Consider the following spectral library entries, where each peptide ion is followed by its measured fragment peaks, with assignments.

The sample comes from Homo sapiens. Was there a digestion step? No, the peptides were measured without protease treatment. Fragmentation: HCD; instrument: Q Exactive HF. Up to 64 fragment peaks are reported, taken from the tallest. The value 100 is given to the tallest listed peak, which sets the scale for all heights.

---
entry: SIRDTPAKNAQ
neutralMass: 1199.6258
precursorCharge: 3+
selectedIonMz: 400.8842
mzs: [84.045, 84.081, 86.097, 87.056, 88.040, 101.071, 102.055, 116.071, 129.102, 130.050, 132.102, 134.045, 147.077, 154.086, 155.118, 173.129, 175.119, 197.129, 200.140, 201.088, 201.124, 203.139, 212.561, 213.124, 215.139, 231.098, 240.134, 241.118, 264.151, 268.130, 272.172, 273.156, 289.162, 306.161, 314.675, 330.847, 336.523, 336.853, 342.526, 348.201, 351.857, 380.220, 395.556, 418.995, 460.250, 472.251, 482.274, 483.264, 483.759, 491.766, 492.268, 500.279, 513.286, 521.799, 527.283, 529.274, 531.290, 535.797, 545.304, 571.321, 573.300, 628.337, 741.387, 758.418]
intensities: [25, 100, 82, 4, 4, 5, 16, 5, 64, 19, 51, 5, 14, 6, 4, 21, 13, 6, 4, 4, 5, 5, 11, 10, 6, 4, 31, 8, 4, 5, 4, 5, 6, 4, 8, 4, 6, 5, 25, 7, 6, 5, 11, 12, 5, 8, 4, 6, 5, 4, 5, 6, 5, 5, 10, 5, 6, 8, 8, 4, 15, 5, 6, 5]
ion: ["immonium Q-NH3", "immonium K-NH3", "immonium L/I", "immonium N", "immonium D", "immonium Q", null, null, null, "y1-NH3", null, null, "y1", null, null, "a2", null, null, null, "y2-NH3", "b2", null, null, null, null, null, null, null, null, null, null, null, null, "y6-NH3^2", "y6^2", null, null, null, null, null, null, null, null, null, "y4", "b4", "PAKNA internal", "b9-H2O^2", "b9-NH3^2", null, "b9^2", null, null, null, null, null, "y5", null, "a5", null, "b5", "y6", "b7", null]
Confidence: 99%

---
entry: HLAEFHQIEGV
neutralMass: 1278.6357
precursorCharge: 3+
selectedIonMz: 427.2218
mzs: [89.060, 101.071, 102.056, 110.067, 110.072, 118.087, 120.081, 129.066, 129.097, 129.102, 130.050, 132.102, 133.086, 136.062, 136.076, 138.066, 145.050, 157.097, 166.053, 175.108, 187.108, 191.118, 197.129, 201.087, 203.128, 212.764, 214.155, 223.156, 235.144, 251.150, 263.139, 266.125, 302.168, 304.177, 316.840, 322.188, 329.117, 354.185, 367.270, 368.183, 376.696, 408.900, 409.292, 410.903, 412.878, 413.192, 418.215, 423.207, 432.212, 451.230, 457.219, 474.756, 485.213, 488.754, 502.241, 537.278, 553.275, 570.303, 598.298, 613.273, 636.348, 707.362, 726.355, 735.358]
intensities: [8, 33, 18, 4, 95, 69, 18, 4, 4, 72, 7, 6, 12, 6, 11, 6, 14, 7, 12, 51, 7, 4, 8, 4, 13, 26, 5, 37, 20, 44, 6, 4, 6, 4, 4, 5, 6, 9, 11, 29, 39, 19, 41, 11, 4, 4, 19, 8, 100, 8, 4, 9, 4, 14, 4, 4, 6, 5, 15, 11, 4, 8, 10, 25]
ion: [null, "immonium Q", "immonium E", null, "immonium H", "y1", "immonium F", null, null, null, null, null, null, null, null, null, null, "y2-H2O", null, "y2", null, null, null, "AE internal", null, null, null, "a2", null, "b2", null, "HQ internal", null, "b3-H2O", null, "b3", null, null, null, "b6^2", null, null, null, null, null, "FHQ internal", null, "b7-H2O^2", "b7^2", "b4", null, null, "AEFH internal", "b8^2", null, null, "b9^2", "a5", "b5", null, null, "a6", null, "b6"]
Confidence: 99%

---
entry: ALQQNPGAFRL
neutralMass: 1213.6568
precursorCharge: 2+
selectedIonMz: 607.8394
mzs: [84.045, 84.082, 86.097, 101.072, 102.055, 110.072, 120.081, 129.066, 129.103, 132.102, 133.086, 136.076, 141.103, 143.118, 146.093, 149.045, 157.134, 167.056, 173.092, 185.129, 201.088, 212.103, 213.160, 213.624, 215.139, 221.085, 225.043, 226.156, 239.095, 239.114, 240.098, 242.150, 243.109, 243.134, 257.125, 277.119, 288.204, 299.063, 313.187, 330.214, 330.696, 337.115, 353.157, 354.141, 370.692, 379.210, 435.272, 441.249, 498.258, 498.753, 506.311, 506.771, 547.300, 563.333, 593.362, 643.356, 660.384, 757.407, 774.427, 858.459, 885.467, 902.487, 1013.523, 1030.547]
intensities: [24, 47, 88, 57, 8, 18, 14, 5, 69, 10, 5, 10, 4, 5, 7, 5, 58, 6, 7, 32, 9, 4, 5, 11, 25, 7, 15, 6, 12, 12, 18, 8, 5, 29, 17, 7, 6, 4, 16, 5, 13, 5, 7, 15, 5, 8, 12, 5, 8, 6, 7, 22, 8, 11, 4, 5, 100, 28, 39, 5, 6, 31, 5, 14]
ion: ["immonium Q-NH3", null, "immonium L/I", "immonium Q", null, null, "immonium F", "GA internal", null, "y1", null, null, null, null, null, null, "a2", null, null, "b2", null, "NP internal", null, null, null, null, null, null, null, null, null, "LQ internal", "QN internal", null, "QQ internal", null, "y2", null, "b3", null, "y6^2", null, null, null, null, null, "y3", "b4", null, null, "y4", null, null, "y5", null, "y6-NH3", "y6", "y7-NH3", "y7", null, "y8-NH3", "y8", "y9-NH3", "y9"]
Confidence: 99%

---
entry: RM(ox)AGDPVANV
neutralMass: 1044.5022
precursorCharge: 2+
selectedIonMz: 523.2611
mzs: [73.085, 74.061, 84.045, 84.081, 86.097, 87.056, 101.072, 102.056, 110.072, 115.087, 116.071, 118.087, 120.081, 129.103, 132.102, 136.076, 141.066, 152.071, 158.093, 159.077, 169.061, 169.134, 173.092, 186.088, 186.124, 187.072, 187.108, 197.129, 198.076, 201.124, 214.119, 214.677, 215.103, 232.130, 240.135, 258.145, 268.129, 274.119, 285.156, 286.140, 303.167, 322.645, 349.177, 358.182, 372.179, 383.193, 407.698, 483.231, 529.220, 547.230, 601.276, 644.283, 651.358, 679.353, 715.356, 722.396, 743.351, 750.390, 786.396, 814.388, 864.440, 865.418, 928.431, 929.416]
intensities: [5, 7, 7, 24, 24, 34, 4, 6, 8, 4, 6, 11, 7, 30, 3, 14, 6, 4, 4, 3, 7, 15, 11, 54, 14, 3, 4, 6, 26, 3, 8, 6, 48, 59, 36, 3, 4, 6, 3, 11, 12, 54, 3, 22, 19, 5, 10, 31, 6, 100, 4, 55, 15, 19, 17, 12, 43, 24, 9, 28, 4, 8, 4, 13]
ion: [null, null, null, null, null, "immonium N", null, null, null, null, null, "y1", null, null, null, null, null, null, "AN-CO internal", null, null, "PV-CO internal", null, "AN internal", null, null, null, "PV internal", null, null, "y2-H2O", null, "y2-NH3", "y2", null, null, null, "b5^2", "y3-H2O", "y3-NH3", "y3", "b6^2", null, null, "b7^2", "DPVA internal", "b8^2", "b5-CH4SO", "b5-H2O", "b5", null, "b6", null, "b7-CH4SO", "a7", null, "b7", "b8-CH4SO", "a8", "b8", null, null, "b9", null]
Confidence: 99%

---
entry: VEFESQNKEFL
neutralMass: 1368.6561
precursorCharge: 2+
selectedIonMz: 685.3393
mzs: [101.071, 102.056, 110.072, 120.081, 129.103, 132.102, 136.076, 183.113, 201.124, 212.924, 216.098, 221.085, 225.043, 226.119, 229.119, 231.113, 239.095, 240.134, 243.146, 249.124, 259.108, 277.119, 279.171, 284.187, 330.141, 331.165, 337.152, 354.177, 355.070, 359.029, 364.151, 372.188, 376.188, 388.151, 429.089, 430.090, 441.210, 458.236, 483.224, 491.737, 505.232, 519.260, 536.309, 569.267, 570.256, 587.279, 621.325, 650.351, 666.799, 698.313, 716.329, 717.321, 734.348, 828.357, 845.383, 846.374, 863.391, 865.444, 992.442, 994.490, 1010.459, 1073.488, 1091.501, 1141.555]
intensities: [3, 12, 4, 100, 28, 18, 3, 3, 67, 5, 7, 3, 4, 4, 80, 5, 3, 2, 10, 19, 4, 19, 24, 3, 3, 3, 3, 4, 5, 9, 3, 5, 13, 2, 5, 7, 3, 5, 3, 2, 2, 3, 7, 4, 3, 10, 9, 6, 6, 3, 3, 4, 9, 3, 6, 4, 12, 11, 3, 5, 6, 5, 14, 8]
ion: ["immonium Q", "immonium E", null, "immonium F", null, "y1", null, null, "a2", null, "SQ internal", null, null, null, "b2", null, null, null, "NK internal", "EF-CO internal", "EF-H2O internal", "EF internal", "y2", null, "SQN internal", null, null, "NKE-H2O internal", null, null, "FES internal", "NKE internal", "b3", null, null, null, null, "SQNK internal", null, null, "b4", "NKEF internal", "y4", null, null, null, null, "y5", null, null, null, null, null, null, null, null, null, "y7", null, "y8", null, "b9-H2O", "b9", "y9"]
Confidence: 99%

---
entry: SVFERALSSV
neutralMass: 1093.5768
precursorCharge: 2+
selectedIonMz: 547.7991
mzs: [84.045, 84.081, 86.097, 87.045, 87.056, 89.060, 101.071, 102.056, 103.039, 110.072, 114.092, 118.087, 120.081, 128.071, 129.066, 129.102, 132.102, 133.086, 136.076, 147.077, 150.059, 152.071, 157.134, 159.113, 173.129, 175.072, 187.108, 189.087, 197.129, 199.108, 201.123, 203.103, 205.119, 213.477, 217.082, 227.103, 228.135, 243.134, 249.160, 256.128, 261.090, 261.145, 292.151, 306.197, 340.187, 358.198, 512.319, 583.394, 611.388, 617.341, 628.419, 632.374, 690.358, 703.380, 704.375, 711.451, 739.447, 761.414, 775.450, 791.405, 803.442, 872.465, 890.472, 908.485]
intensities: [9, 16, 47, 6, 4, 4, 8, 9, 3, 7, 3, 17, 17, 3, 3, 16, 12, 6, 9, 4, 5, 2, 3, 100, 3, 12, 24, 3, 3, 12, 4, 3, 21, 6, 5, 26, 3, 10, 5, 3, 3, 3, 2, 3, 4, 23, 9, 3, 14, 3, 3, 4, 3, 2, 4, 9, 39, 5, 6, 3, 6, 5, 7, 35]
ion: ["immonium E-H2O", null, "immonium L/I", null, null, null, null, "immonium E", null, null, null, "y1", "immonium F", null, null, null, null, null, null, "SS-CO internal", null, null, null, "a2", "LS-CO internal", "SS internal", "b2", null, null, null, "LS internal", null, "y2", null, null, null, null, null, null, null, null, null, "y3", null, null, null, null, null, null, null, null, "y6", "b6", null, null, null, null, "y7", "a7", null, "b7", "b8-H2O", "b8", "y8"]
Confidence: 99%